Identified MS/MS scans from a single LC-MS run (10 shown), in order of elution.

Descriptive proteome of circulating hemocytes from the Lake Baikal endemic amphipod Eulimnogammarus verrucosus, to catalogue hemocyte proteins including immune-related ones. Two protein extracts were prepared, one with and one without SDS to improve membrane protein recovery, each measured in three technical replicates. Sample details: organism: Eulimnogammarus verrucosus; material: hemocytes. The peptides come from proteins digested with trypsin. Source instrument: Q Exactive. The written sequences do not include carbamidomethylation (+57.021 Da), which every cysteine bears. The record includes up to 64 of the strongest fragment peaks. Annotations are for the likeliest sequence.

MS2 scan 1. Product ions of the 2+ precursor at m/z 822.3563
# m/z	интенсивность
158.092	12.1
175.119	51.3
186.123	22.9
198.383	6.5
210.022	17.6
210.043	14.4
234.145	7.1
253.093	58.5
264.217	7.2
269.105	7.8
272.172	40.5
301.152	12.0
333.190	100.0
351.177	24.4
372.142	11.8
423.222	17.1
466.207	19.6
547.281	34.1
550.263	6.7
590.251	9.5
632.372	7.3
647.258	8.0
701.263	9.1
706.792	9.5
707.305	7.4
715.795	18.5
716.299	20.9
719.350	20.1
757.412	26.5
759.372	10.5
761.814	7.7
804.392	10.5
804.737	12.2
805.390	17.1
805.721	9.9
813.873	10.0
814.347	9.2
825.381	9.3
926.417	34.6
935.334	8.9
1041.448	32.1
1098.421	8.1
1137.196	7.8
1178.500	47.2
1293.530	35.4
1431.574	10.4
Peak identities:
175.12,y1 +R
333.19,y3 +GT
547.28,y5 +VD
825.38,y7 +YD
926.42,y8 +T
1041.45,y9 +D
1178.50,y10 +H
1293.53,y11 +D
647.26,y11++
715.80,y12++ +H
351.18,b3 +NVH
466.21,b4 +D
158.09,y1-NH3
706.79,y12-H2O++
701.26,b6-NH3
186.12,a2
253.09,HD internal
716.30,y12++ 13C
Putative IDs:
1. NVHDHDTYDVDGTR	99%
Elemental formula: C67H98N22O27
Observed mass: 1642.698 Da

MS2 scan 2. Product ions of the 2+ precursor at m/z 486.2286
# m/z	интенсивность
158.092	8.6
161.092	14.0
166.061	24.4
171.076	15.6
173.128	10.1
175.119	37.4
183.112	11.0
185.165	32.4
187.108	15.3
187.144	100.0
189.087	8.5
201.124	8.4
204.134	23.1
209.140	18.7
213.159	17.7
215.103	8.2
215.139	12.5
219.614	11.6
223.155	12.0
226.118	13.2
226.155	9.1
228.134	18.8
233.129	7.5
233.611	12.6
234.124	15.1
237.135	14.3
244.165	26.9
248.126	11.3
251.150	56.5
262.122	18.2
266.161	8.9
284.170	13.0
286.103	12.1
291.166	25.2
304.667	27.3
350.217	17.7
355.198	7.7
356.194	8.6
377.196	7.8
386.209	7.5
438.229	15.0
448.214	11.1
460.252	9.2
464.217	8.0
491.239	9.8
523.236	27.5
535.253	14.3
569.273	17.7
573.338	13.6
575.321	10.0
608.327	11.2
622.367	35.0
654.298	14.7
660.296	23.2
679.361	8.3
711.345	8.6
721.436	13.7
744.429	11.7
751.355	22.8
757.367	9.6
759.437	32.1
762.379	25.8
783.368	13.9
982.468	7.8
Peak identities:
204.13,y2 +GK
291.17,y3 +S
438.23,y4 +F
569.27,y5 +M
783.37,y7 +DV
189.09,b2 +ST
187.11,y2-NH3
171.08,b2-H2O
286.10,b3-H2O
161.09,a2
Putative IDs:
1. STDVMFSGK	90%
Elemental formula: C41H66N10O15S
Observed mass: 970.443 Da

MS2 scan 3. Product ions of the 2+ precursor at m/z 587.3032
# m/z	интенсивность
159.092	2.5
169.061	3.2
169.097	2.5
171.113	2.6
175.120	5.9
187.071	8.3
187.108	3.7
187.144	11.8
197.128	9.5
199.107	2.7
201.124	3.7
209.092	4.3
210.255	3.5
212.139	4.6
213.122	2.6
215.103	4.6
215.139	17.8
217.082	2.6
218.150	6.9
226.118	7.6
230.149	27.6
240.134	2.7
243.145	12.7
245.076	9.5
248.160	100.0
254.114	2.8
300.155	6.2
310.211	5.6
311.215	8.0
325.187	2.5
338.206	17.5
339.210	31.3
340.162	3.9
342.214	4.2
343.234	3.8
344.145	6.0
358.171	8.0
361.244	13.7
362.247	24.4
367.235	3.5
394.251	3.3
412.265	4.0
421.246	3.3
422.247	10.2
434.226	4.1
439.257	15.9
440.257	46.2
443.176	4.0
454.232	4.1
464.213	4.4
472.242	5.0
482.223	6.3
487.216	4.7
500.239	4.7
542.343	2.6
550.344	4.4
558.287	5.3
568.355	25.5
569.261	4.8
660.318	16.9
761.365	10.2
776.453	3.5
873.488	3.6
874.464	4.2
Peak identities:
218.15,y2 +AK
434.23,y4 +TD
660.32,y6 +PE
761.37,y7 +T
874.46,y8 +I
187.07,b2 +EG
300.16,b3 +L
201.12,y2-NH3
169.06,b2-H2O
Putative IDs:
1. EGLITPETDAK	90%
Elemental formula: C50H84N12O20
Observed mass: 1172.592 Da

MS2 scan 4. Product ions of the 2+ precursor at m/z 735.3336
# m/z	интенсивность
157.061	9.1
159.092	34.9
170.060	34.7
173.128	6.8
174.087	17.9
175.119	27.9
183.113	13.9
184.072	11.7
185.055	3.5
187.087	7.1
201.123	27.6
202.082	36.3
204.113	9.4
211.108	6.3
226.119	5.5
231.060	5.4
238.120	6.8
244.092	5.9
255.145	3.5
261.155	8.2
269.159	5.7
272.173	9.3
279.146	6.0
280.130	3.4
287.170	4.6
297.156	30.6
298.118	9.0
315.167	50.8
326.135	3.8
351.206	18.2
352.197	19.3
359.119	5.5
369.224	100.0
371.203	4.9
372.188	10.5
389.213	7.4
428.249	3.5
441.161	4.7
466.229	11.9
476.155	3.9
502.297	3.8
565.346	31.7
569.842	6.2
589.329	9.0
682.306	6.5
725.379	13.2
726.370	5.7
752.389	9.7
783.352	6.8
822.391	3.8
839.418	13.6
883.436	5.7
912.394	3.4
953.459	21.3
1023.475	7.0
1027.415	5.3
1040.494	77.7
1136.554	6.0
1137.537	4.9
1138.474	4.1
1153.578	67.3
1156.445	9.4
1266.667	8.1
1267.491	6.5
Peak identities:
261.16,y2 +NK
389.21,y3 +Q
502.30,y4 +I
589.33,y5 +S
752.39,y6 +Y
883.44,y7 +M
371.20,y3-H2O
372.19,y3-NH3
211.11,b2-H2O
326.14,b3-H2O
441.16,b4-H2O
201.12,a2
Putative IDs:
1. EVDDQMYSIQNK	90%
Elemental formula: C61H96N16O24S
Observed mass: 1468.653 Da

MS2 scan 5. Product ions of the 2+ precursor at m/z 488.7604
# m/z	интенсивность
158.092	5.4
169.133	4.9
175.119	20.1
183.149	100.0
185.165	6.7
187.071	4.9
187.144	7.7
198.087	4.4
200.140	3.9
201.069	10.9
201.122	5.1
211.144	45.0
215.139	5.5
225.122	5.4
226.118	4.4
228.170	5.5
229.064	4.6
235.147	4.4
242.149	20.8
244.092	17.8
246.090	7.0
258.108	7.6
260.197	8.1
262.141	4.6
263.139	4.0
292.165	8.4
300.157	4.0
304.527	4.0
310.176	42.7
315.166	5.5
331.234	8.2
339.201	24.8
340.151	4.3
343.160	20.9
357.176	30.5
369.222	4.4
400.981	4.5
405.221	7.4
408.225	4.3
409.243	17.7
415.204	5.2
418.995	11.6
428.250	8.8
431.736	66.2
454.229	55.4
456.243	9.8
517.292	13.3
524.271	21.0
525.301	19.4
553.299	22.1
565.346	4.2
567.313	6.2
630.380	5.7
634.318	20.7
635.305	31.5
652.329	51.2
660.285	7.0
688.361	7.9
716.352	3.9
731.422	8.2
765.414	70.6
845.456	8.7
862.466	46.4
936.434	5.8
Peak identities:
260.20,y2 +LK
331.23,y3 +A
517.29,y5 +AD
630.38,y6 +L
731.42,y7 +T
246.09,b2 +MN
428.25,y4-H2O
229.06,b2-NH3
Putative IDs:
1. MNTLADALK	90%
Elemental formula: C41H73N11O14S
Observed mass: 975.506 Da

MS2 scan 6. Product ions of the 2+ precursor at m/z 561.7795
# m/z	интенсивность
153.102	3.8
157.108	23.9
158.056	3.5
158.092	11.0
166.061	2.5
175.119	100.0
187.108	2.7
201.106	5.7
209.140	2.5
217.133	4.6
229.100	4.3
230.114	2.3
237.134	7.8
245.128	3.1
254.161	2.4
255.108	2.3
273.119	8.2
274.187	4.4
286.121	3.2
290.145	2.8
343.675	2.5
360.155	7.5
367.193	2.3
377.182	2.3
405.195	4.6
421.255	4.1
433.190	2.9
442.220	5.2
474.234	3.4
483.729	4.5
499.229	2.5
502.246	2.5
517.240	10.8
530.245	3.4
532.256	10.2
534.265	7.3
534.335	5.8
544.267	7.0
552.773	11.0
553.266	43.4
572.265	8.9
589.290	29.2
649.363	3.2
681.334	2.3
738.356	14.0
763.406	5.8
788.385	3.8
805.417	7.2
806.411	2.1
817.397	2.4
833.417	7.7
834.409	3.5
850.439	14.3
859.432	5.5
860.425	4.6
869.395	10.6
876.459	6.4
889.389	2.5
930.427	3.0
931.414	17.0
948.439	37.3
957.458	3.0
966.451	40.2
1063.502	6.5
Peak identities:
175.12,y1 +R
290.15,y2 +D
534.27,y4 +PF
681.33,y5 +F
738.36,y6 +G
869.40,y7 +M
966.45,y8 +P
483.73,y8++
254.16,b2 +RP
442.22,b4 +MG
589.29,b5 +F
343.68,b6++ +P
833.42,b7 +F
948.44,b8 +D
157.11,y1-H2O
158.09,y1-NH3
273.12,y2-NH3
517.24,y4-NH3
237.13,b2-NH3
367.19,b3-H2O
572.27,b5-NH3
930.43,b8-H2O
931.41,b8-NH3
805.42,a7
552.77,parent-H2O++
553.27,parent-NH3++
201.11,PM-CO internal
217.13,FP-CO internal
229.10,PM internal
245.13,FP internal
286.12,PMG internal
360.16,PFD internal
433.19,PMGF internal
530.25,PMGFP internal
Putative IDs:
1. RPMGFPFDR	99%
Elemental formula: C51H75N15O12S
Observed mass: 1121.544 Da

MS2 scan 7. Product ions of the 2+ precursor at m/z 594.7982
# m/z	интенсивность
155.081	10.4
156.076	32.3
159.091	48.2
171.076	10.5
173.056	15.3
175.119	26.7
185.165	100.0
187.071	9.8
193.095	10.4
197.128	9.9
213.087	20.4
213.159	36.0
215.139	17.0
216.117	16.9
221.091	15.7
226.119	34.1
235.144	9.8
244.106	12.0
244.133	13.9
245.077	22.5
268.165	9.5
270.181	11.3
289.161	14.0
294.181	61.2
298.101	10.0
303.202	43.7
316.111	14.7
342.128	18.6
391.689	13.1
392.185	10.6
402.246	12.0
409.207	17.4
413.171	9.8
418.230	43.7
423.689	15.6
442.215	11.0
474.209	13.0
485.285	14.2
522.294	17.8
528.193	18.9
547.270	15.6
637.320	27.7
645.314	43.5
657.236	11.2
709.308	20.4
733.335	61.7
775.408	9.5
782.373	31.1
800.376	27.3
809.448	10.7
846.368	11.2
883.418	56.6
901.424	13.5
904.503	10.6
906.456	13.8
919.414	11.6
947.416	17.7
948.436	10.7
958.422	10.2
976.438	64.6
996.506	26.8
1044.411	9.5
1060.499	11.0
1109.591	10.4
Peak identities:
175.12,y1 +R
775.41,y6
906.46,y7 +M
883.42,b8
645.31,y5-NH3
637.32,b6-H2O
Putative IDs:
1. NPAMLQEVMR	90%
Elemental formula: C49H85N15O15S2
Observed mass: 1187.582 Da

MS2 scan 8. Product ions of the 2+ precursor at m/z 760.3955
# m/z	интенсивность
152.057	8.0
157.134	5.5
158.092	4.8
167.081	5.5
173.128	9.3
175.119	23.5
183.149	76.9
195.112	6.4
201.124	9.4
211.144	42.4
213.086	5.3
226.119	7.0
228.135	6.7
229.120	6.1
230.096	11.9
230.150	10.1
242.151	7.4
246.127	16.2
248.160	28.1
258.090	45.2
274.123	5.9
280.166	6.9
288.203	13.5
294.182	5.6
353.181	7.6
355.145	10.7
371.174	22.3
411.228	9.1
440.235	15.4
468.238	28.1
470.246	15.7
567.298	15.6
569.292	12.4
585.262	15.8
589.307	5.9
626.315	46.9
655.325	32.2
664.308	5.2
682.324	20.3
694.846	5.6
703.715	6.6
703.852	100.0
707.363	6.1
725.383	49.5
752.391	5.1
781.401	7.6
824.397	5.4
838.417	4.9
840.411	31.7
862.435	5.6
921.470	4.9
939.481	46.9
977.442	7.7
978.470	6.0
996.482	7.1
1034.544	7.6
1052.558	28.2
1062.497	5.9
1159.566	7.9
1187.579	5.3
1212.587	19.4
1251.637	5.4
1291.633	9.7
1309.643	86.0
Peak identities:
248.16,y2 +TK
411.23,y3 +Y
569.29,y5 +TG
626.32,y6 +G
725.38,y7 +V
840.41,y8 +D
939.48,y9 +V
470.25,y9++
1212.59,y11 +CI
1309.64,y12 +P
655.33,y12++
703.85,y13++ +P
211.14,b2 +LP
230.15,y2-H2O
921.47,y9-H2O
1291.63,y12-H2O
694.85,y13-H2O++
1034.54,b10-H2O
183.15,a2
195.11,PP internal
230.10,PC-CO internal
246.13,CI-CO internal
258.09,PC internal
274.12,CI internal
355.15,PPC internal
371.17,PCI internal
567.30,PPCIV internal
682.32,PPCIVD internal
Putative IDs:
1. LPPCIVDVGTGYTK	99%
Elemental formula: C68H110N16O21S
Observed mass: 1518.776 Da

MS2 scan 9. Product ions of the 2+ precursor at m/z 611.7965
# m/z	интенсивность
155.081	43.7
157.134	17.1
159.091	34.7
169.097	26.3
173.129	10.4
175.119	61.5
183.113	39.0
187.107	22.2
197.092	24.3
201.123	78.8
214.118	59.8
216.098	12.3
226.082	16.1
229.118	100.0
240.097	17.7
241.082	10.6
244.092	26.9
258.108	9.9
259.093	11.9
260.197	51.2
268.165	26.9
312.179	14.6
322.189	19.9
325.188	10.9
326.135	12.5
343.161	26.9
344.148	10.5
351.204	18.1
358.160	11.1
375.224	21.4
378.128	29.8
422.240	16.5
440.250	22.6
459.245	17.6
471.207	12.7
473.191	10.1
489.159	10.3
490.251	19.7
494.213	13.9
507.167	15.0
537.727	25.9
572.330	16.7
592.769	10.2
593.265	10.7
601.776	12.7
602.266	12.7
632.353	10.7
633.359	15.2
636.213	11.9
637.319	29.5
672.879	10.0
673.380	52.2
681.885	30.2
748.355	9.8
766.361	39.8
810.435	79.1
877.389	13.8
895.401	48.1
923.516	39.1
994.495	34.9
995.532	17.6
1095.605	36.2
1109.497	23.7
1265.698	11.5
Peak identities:
260.20,y2 +IK
375.22,y3 +D
490.25,y4 +D
637.32,y5 +F
766.36,y6 +E
895.40,y7 +E
1109.50,y9 +DV
229.12,b2 +LD
748.36,y6-H2O
877.39,y7-H2O
201.12,a2
358.16,VEE internal
378.13,FDD internal
473.19,DVEE internal
Putative IDs:
1. LDVEEFDDIK	99%
Elemental formula: C54H83N11O21
Observed mass: 1221.578 Da

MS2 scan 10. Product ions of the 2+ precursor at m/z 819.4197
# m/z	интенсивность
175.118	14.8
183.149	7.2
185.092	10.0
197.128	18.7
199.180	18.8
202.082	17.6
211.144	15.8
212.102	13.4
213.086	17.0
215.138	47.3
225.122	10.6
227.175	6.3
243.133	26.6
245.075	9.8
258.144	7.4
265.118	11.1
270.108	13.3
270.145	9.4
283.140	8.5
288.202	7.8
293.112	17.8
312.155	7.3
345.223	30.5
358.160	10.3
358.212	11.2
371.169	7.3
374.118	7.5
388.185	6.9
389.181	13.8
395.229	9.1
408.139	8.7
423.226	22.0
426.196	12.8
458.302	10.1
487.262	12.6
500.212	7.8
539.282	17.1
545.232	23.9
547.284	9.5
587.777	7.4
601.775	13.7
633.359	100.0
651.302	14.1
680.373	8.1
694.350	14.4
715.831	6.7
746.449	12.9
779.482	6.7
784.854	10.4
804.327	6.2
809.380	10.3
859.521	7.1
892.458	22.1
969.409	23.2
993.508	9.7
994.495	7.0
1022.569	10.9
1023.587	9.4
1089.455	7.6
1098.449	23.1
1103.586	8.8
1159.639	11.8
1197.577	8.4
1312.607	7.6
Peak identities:
423.23,y3 +FEK
633.36,y5 +PL
746.45,y6 +I
859.52,y7 +L
1103.59,y9 +DE
243.13,b2 +EL
258.14,y2-H2O
225.12,b2-H2O
388.19,b3-H2O
215.14,a2
358.16,DEL internal
358.21,PLF internal
374.12,EDE internal
408.14,YED internal
Putative IDs:
1. ELYEDELIPLFEK	99%
Elemental formula: C77H116N14O25
Observed mass: 1636.825 Da